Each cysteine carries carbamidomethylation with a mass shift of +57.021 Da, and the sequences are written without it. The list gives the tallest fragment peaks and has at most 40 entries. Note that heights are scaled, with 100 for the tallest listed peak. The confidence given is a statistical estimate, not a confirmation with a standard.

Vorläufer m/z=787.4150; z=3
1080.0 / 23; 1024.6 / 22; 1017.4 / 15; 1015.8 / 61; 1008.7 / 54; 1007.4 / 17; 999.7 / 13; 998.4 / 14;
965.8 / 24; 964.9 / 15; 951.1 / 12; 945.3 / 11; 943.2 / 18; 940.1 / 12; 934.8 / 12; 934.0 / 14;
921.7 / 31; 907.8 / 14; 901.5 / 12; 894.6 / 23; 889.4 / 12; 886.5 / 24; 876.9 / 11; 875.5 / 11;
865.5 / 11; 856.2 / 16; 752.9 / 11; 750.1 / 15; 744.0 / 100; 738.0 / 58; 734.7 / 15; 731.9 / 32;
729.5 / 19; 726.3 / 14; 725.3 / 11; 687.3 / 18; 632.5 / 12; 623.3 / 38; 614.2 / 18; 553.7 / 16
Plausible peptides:
  (ac)-SSKSSLELANNAVKSNDIEKAI (prob. 0.99)
Modified residues: acetylation on the N-terminus
Chemical formula: C99H170N28O38
Monoisotopic mass: 2359.2231 Da
Mass error: +0.0 ppm
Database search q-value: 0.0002
Protein: Probable 26S proteasome regulatory subunit rpn6 (rpn6, Q9P7S2)
Protein's organism: Schizosaccharomyces pombe
Observed mass: 2359.223 Da
Residues the ladder does not order: S1-K3, E7-L8, N10-A12, S15-D17, K20-I22
Assignments:
| m/z | ion |
|---|---|
| 623.3 | b(12)++ |
| 632.5 | b(6) |
| 744.0 | y(14)++ |
| 889.4 | y(8) |
| 894.6 | b(17)++ |
| 921.7 | y(17)++ |
| 945.3 | b(9) |
| 951.1 | b(18)++ |
| 964.9 | y(18)++ |
| 1008.7 | y(19)++ |
| 1015.8 | b(19)++ |
| 1017.4 | y(9) |

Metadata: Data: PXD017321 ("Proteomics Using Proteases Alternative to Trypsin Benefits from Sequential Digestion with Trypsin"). The sample under study is from Schizosaccharomyces pombe OY26. Sample details: strain: oy26; material: whole cell lysate; extract: in-gel digest with AspN. The protease here was Asp-N. How were the spectra acquired? On LTQ Orbitrap Elite, using CID. Fragment tolerance: 0.5 m/z.